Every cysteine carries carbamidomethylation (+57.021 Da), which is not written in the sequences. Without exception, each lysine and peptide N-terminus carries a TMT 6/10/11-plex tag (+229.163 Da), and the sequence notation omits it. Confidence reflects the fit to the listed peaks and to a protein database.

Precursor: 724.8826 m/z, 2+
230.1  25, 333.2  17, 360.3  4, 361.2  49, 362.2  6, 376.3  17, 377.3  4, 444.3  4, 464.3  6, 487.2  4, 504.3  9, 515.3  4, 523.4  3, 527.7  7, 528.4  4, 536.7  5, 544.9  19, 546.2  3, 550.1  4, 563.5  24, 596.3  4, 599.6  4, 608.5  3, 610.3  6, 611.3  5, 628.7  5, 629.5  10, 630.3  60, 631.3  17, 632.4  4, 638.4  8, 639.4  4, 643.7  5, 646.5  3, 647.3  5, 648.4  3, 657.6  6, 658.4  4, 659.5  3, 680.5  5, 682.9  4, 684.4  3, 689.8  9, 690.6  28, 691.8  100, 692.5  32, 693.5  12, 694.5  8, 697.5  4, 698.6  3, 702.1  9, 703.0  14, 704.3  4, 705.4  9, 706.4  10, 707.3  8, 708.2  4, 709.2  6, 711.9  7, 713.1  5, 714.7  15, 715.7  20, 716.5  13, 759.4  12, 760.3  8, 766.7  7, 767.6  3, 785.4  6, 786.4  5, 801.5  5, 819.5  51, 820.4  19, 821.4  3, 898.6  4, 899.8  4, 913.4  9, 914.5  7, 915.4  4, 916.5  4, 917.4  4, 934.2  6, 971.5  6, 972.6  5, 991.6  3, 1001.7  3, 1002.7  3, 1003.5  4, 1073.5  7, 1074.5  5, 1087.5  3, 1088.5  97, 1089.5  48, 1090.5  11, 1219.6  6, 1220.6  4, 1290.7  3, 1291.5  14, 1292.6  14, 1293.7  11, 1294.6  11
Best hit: MPGDEWQK
Certainty: very high, 99%
Chemical formula: C59[13C]8H103N13[15N]2O18S
Cleavages seen: 7 of 7
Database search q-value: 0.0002
From protein: 1,4-alpha-glucan branching enzyme GlgB (glgB, P16954)
Location: 574-581
Fragment assignments: y1+ 376.3, y2+ 504.3, y4+ 819.5, y6+ 991.6, y7+ 1088.5, y7++ 544.9, b1+ 361.2, b3+ 515.3, b4+ 630.3, b5+ 759.4, b7+ 1073.5, y4-H2O+ 801.5, y5-H2O+ 916.5, a1+ 333.2, b1+ isotope 362.2, y1+ isotope 377.3, b4+ isotope 631.3, y4+ isotope 820.4, b7+ isotope 1074.5, y7+ isotope 1089.5

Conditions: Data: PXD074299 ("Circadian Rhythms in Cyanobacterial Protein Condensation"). Sample from Synechococcus elongatus PCC 7942 = FACHB-805. Experimental condition: strain: PCC 7942; time: dawn; extract: soluble supernatant fraction. The peptides result from digestion with trypsin. Instrument: Orbitrap Fusion Lumos, CID. Expect fragment mass errors of up to 0.5 m/z.